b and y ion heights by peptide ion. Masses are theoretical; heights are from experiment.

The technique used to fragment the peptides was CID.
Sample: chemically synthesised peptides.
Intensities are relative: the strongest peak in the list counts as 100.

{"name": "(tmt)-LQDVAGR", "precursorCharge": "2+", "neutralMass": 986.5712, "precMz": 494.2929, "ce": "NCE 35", "ions": [[175.119,5,"y1"],[232.140,1,"y2"],[303.178,2,"y3"],[343.254,9,"b1"],[402.246,89,"y4"],[471.313,9,"b2"],[517.273,4,"y5"],[586.340,100,"b3"],[645.331,10,"y6"],[685.408,12,"b4"],[756.445,13,"b5"],[813.467,12,"b6"]]}

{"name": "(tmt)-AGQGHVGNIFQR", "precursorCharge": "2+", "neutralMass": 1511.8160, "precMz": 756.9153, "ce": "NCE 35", "ions": [[301.207,17,"b1"],[303.178,3,"y2"],[358.229,17,"b2"],[367.701,1,"y6++"],[390.222,7,"b6++"],[418.732,6,"b7++"],[450.246,20,"y3"],[475.754,35,"b8++"],[485.764,2,"y8++"],[486.287,42,"b3"],[514.275,4,"y9++"],[532.296,58,"b9++"],[543.309,30,"b4"],[563.330,12,"y4"],[578.305,2,"y10++"],[605.830,26,"b10++"],[606.815,12,"y11++"],[669.859,42,"b11++"],[677.373,19,"y5"],[680.368,81,"b5"],[734.394,100,"y6"],[779.436,44,"b6"],[833.463,47,"y7"],[836.458,17,"b7"],[950.501,32,"b8"],[970.522,32,"y8"],[1027.543,57,"y9"],[1063.585,31,"b9"],[1155.602,12,"y10"],[1210.653,22,"b10"],[1212.623,51,"y11"],[1338.712,41,"b11"]]}

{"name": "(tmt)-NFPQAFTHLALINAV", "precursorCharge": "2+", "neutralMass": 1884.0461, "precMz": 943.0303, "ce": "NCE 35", "ions": [[344.213,2,"b1"],[491.282,4,"b2"],[529.334,5,"y5"],[586.806,10,"b8++"],[600.372,5,"y6"],[643.348,33,"b9++"],[678.867,100,"b10++"],[713.456,13,"y7"],[716.393,3,"b4"],[735.409,94,"b11++"],[787.430,4,"b5"],[791.951,37,"b12++"],[848.972,47,"b13++"],[850.515,17,"y8"],[884.491,71,"b14++"],[934.498,3,"b6"],[1035.546,9,"b7"],[1172.605,5,"b8"],[1285.689,6,"b9"],[1356.726,4,"b10"],[1394.779,2,"y13"],[1469.810,1,"b11"]]}

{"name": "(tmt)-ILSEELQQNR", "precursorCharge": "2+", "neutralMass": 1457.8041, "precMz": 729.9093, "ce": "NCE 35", "ions": [[289.162,2,"y2"],[343.254,49,"b1"],[417.220,5,"y3"],[456.338,29,"b2"],[543.370,16,"b3"],[545.279,10,"y4"],[658.363,53,"y5"],[672.413,30,"b4"],[787.406,36,"y6"],[801.456,76,"b5"],[914.540,38,"b6"],[916.448,16,"y7"],[1003.480,69,"y8"],[1042.598,30,"b7"],[1116.564,100,"y9"],[1170.657,13,"b8"],[1284.700,13,"b9"]]}

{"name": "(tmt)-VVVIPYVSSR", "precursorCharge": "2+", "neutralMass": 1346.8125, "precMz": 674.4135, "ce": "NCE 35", "ions": [[262.151,2,"y2"],[329.239,54,"b1"],[349.183,4,"y3"],[428.307,46,"b2"],[448.251,3,"y4"],[527.375,50,"b3"],[611.315,3,"y5"],[640.460,81,"b4"],[708.367,60,"y6"],[737.512,1,"b5"],[821.452,35,"y7"],[900.576,16,"b6"],[920.520,47,"y8"],[999.644,14,"b7"],[1019.588,100,"y9"],[1086.676,5,"b8"],[1173.708,5,"b9"]]}

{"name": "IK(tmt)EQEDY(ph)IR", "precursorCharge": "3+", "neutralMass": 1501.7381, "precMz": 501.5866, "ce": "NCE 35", "ions": [[175.119,25,"y1"],[236.178,7,"b2++"],[266.120,1,"y3++"],[288.203,14,"y2"],[300.700,14,"b3++"],[323.633,3,"y4++"],[364.729,34,"b4++"],[388.155,16,"y5++"],[429.250,16,"b5++"],[452.184,23,"y6++"],[471.349,100,"b2"],[486.764,54,"b6++"],[516.705,13,"y7++"],[531.233,27,"y3"],[600.392,34,"b3"],[608.278,5,"b7++"],[646.260,71,"y4"],[664.820,17,"b8++"],[695.334,20,"y8++"],[728.450,6,"b4"],[775.302,30,"y5"],[857.493,3,"b5"],[903.361,1,"y6"],[1032.403,1,"y7"]]}

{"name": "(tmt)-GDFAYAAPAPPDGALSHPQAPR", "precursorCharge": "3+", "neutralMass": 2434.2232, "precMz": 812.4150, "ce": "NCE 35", "ions": [[272.172,1,"y2"],[402.219,2,"b2"],[517.281,5,"y10++"],[568.320,17,"y5"],[620.324,8,"b4"],[623.320,3,"y12++"],[671.847,100,"y13++"],[705.379,5,"y6"],[707.365,2,"y14++"],[755.892,24,"y15++"],[783.387,9,"b5"],[791.410,8,"y16++"],[792.411,6,"y7"],[854.425,11,"b6"],[905.495,2,"y8"],[908.460,2,"y18++"],[925.462,38,"b7"],[934.462,5,"b17++"],[976.532,1,"y9"],[982.989,1,"b18++"],[1017.513,3,"y20++"],[1022.514,1,"b8"],[1033.554,4,"y10"],[1047.018,2,"b19++"],[1082.537,4,"b20++"],[1093.552,34,"b9"],[1148.581,2,"y11"],[1245.633,5,"y12"],[1342.686,10,"y13"],[1402.684,2,"b12"],[1413.723,1,"y14"],[1510.776,3,"y15"]]}

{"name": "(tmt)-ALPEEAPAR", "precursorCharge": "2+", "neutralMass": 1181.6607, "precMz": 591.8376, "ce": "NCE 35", "ions": [[175.119,4,"y1"],[301.207,29,"b1"],[343.209,5,"y3"],[414.246,88,"y4"],[543.289,19,"y5"],[640.387,20,"b4"],[672.331,2,"y6"],[769.384,100,"y7"],[840.466,25,"b6"],[882.468,14,"y8"],[937.519,1,"b7"],[1008.556,10,"b8"]]}

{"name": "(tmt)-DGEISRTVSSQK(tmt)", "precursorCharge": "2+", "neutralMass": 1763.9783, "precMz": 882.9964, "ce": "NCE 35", "ions": [[345.197,2,"b1"],[376.276,3,"y1"],[504.334,2,"y2"],[531.261,3,"b3"],[591.366,2,"y3"],[617.869,10,"y9++"],[644.345,2,"b4"],[678.398,4,"y4"],[695.362,3,"b11++"],[710.901,100,"y11++"],[731.377,1,"b5"],[777.467,3,"y5"],[1087.594,1,"b8"],[1121.648,1,"y8"],[1234.732,2,"y9"],[1389.717,2,"b11"],[1420.796,5,"y11"]]}

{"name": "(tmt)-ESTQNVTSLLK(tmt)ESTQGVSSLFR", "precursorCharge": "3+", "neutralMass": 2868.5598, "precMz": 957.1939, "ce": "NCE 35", "ions": [[305.171,1,"y5++"],[322.187,2,"y2"],[359.213,16,"b1"],[435.271,2,"y3"],[446.245,11,"b2"],[447.246,2,"y8++"],[497.769,1,"y9++"],[522.303,7,"y4"],[541.285,2,"y10++"],[547.292,11,"b3"],[605.807,5,"y11++"],[609.336,20,"y5"],[675.351,28,"b4"],[708.404,9,"y6"],[765.425,33,"y7"],[784.436,38,"y12++"],[789.394,46,"b5"],[830.488,87,"b11++"],[840.978,26,"y13++"],[888.462,40,"b6"],[893.484,41,"y8"],[895.009,100,"b12++"],[897.520,29,"y14++"],[938.525,37,"b13++"],[941.036,23,"y15++"],[989.049,16,"b14++"],[989.510,30,"b7"],[991.560,39,"y16++"],[994.532,28,"y9"],[1041.094,20,"y17++"],[1053.078,30,"b15++"],[1076.542,20,"b8"],[1081.564,94,"y10"],[1098.115,23,"y18++"],[1131.123,27,"b17++"],[1162.145,18,"y19++"],[1174.639,22,"b18++"],[1189.626,22,"b9"],[1210.606,51,"y11"],[1212.668,30,"y20++"],[1218.155,10,"b19++"],[1256.184,62,"y21++"],[1274.697,21,"b20++"],[1302.710,21,"b10"],[1348.231,44,"b21++"],[1567.864,17,"y12"],[1659.968,2,"b11"],[1680.948,10,"y13"],[1789.011,2,"b12"],[1794.032,2,"y14"],[1881.064,2,"y15"],[1982.112,4,"y16"]]}

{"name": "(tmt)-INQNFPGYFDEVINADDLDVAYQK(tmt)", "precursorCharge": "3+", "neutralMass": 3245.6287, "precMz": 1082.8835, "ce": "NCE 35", "ions": [[343.254,3,"b1"],[376.276,24,"y1"],[419.255,1,"y5++"],[457.297,3,"b2"],[504.334,28,"y2"],[533.311,2,"y7++"],[585.356,4,"b3"],[648.338,1,"y9++"],[667.398,56,"y3"],[683.856,4,"y10++"],[699.399,15,"b4"],[738.435,81,"y4"],[740.878,15,"y11++"],[797.420,8,"y12++"],[837.503,27,"y5"],[846.467,100,"b5"],[911.475,5,"y14++"],[943.520,7,"b6"],[952.530,48,"y6"],[968.989,9,"y15++"],[1000.541,13,"b7"],[1042.523,17,"y16++"],[1065.614,24,"y7"],[1124.055,2,"y17++"],[1152.565,2,"y18++"],[1163.605,22,"b8"],[1180.641,12,"y8"],[1201.092,9,"y19++"],[1295.668,23,"y9"],[1310.673,18,"b9"],[1331.647,2,"y21++"],[1366.705,10,"y10"],[1395.677,2,"y22++"],[1425.700,6,"b10"],[1452.698,2,"y23++"],[1480.748,15,"y11"],[1554.743,7,"b11"],[1593.832,4,"y12"],[1653.811,17,"b12"],[1692.901,2,"y13"],[1766.895,27,"b13"],[1880.938,4,"b14"],[1936.970,2,"y15"],[1951.975,4,"b15"]]}

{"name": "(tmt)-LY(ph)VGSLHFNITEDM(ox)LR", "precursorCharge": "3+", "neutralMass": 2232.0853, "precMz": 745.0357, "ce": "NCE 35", "ions": [[275.636,1,"y4++"],[288.203,1,"y2"],[343.254,8,"b1"],[390.681,1,"y6++"],[435.238,16,"y3"],[447.223,3,"y7++"],[504.245,2,"y8++"],[540.278,62,"b7++"],[550.265,19,"y4"],[577.779,4,"y9++"],[586.284,7,"b2"],[613.812,50,"b8++"],[646.309,53,"y10++"],[670.834,70,"b9++"],[679.308,18,"y5"],[685.352,15,"b3"],[702.851,20,"y11++"],[727.376,100,"b10++"],[774.877,3,"y13++"],[777.900,4,"b11++"],[780.356,54,"y6"],[824.412,6,"y14++"],[829.406,14,"b5"],[842.421,13,"b12++"],[893.440,27,"y7"],[899.934,44,"b13++"],[942.490,24,"b6"],[945.926,8,"y15++"],[973.452,10,"b14++"],[1007.483,56,"y8"],[1029.994,9,"b15++"],[1079.549,6,"b7"],[1154.551,47,"y9"],[1226.617,1,"b8"],[1291.610,2,"y10"]]}

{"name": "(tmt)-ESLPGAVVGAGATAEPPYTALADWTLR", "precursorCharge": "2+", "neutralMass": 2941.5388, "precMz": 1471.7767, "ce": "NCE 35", "ions": [[446.245,6,"b2"],[559.329,16,"b3"],[575.330,18,"y4"],[656.382,1,"b4"],[690.357,2,"y5"],[713.403,5,"b5"],[761.394,2,"y6"],[784.440,16,"b6"],[874.478,3,"y7"],[883.509,19,"b7"],[945.515,4,"y8"],[982.577,18,"b8"],[1039.599,8,"b9"],[1046.563,4,"y9"],[1110.636,10,"b10"],[1167.657,6,"b11"],[1192.616,2,"y24++"],[1209.626,3,"y10"],[1238.694,8,"b12"],[1306.679,6,"y11"],[1339.742,6,"b13"],[1403.732,100,"y12"],[1410.779,7,"b14"],[1532.774,8,"y13"],[1539.822,41,"b15"],[1603.812,8,"y14"],[1636.874,1,"b16"],[1704.859,9,"y15"],[1775.896,4,"y16"],[1832.918,13,"y17"],[1896.990,1,"b18"],[1903.955,5,"y18"],[1960.976,18,"y19"]]}

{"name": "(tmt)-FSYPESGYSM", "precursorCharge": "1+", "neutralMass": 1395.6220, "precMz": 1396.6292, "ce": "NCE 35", "ions": [[464.271,28,"b2"],[544.207,2,"y5"],[627.334,91,"b3"],[724.387,5,"b4"],[770.303,47,"y7"],[853.429,66,"b5"],[933.366,15,"y8"],[940.461,38,"b6"],[997.483,47,"b7"],[1020.398,4,"y9"],[1160.546,100,"b8"],[1247.578,65,"b9"]]}